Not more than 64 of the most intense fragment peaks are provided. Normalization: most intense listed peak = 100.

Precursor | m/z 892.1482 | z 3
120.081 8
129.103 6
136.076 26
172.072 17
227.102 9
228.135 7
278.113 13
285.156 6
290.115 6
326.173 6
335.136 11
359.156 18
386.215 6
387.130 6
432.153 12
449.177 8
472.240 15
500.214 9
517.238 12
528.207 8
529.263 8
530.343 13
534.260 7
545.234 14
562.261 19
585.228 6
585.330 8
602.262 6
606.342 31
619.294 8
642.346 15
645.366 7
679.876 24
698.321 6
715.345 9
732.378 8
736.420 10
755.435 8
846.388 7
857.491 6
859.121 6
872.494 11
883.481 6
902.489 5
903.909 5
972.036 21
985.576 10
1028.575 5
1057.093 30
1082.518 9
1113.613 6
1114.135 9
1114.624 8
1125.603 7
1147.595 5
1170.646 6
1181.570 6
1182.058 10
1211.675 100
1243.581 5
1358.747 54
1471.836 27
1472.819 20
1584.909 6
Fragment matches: {"120.081": "immonium F", "136.076": "immonium Y", "172.072": "b2+", "227.102": "internal-PE", "228.135": "internal-NL", "278.113": "internal-NY", "285.156": "internal-NLG", "335.136": "b3+", "359.156": "internal-TEQ", "432.153": "b4-NH3+", "449.177": "b4+", "472.240": "internal-ITEQ", "530.343": "y4+", "545.234": "b5-NH3+", "562.261": "b5+", "602.262": "b6-NH3+", "606.342": "y10++", "619.294": "b6+", "645.366": "y5+", "679.876": "y11++", "715.345": "b7-NH3+", "732.378": "b7+", "736.420": "y12++", "872.494": "y7+", "972.036": "y16++", "985.576": "y8+", "1028.575": "y17++", "1057.093": "y18++", "1113.613": "y19++", "1114.624": "y9+", "1170.646": "y20++", "1211.675": "y10+", "1358.747": "y11+", "1471.836": "y12+", "1584.909": "y13+"}
Best candidate: GNYNLGITEQIIFPEINIDKINR
Estimated probability: 99%
Precursor error: +3.8 ppm
Share of listed intensity explained: 72%
Cleavages seen: 15 of 22
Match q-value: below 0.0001
From protein: Large ribosomal subunit protein uL5 (rplE, F0RF04)
Residues: 129-151
Neutral mass: 2673.423 Da
Order taken from the database: G1-N2, T8-Q10, N17-I18, K20-R23

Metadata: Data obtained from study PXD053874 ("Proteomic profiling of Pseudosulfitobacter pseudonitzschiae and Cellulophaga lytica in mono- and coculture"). The study's record names Cellulophaga lytica and Pseudosulfitobacter pseudonitzschiae. Recorded for this sample: material: cells from agar colonies; medium: RMAR agar (1.2% agar). Proteins were cut into peptides with trypsin. Instrument: Orbitrap Exploris 480; fragmentation: HCD.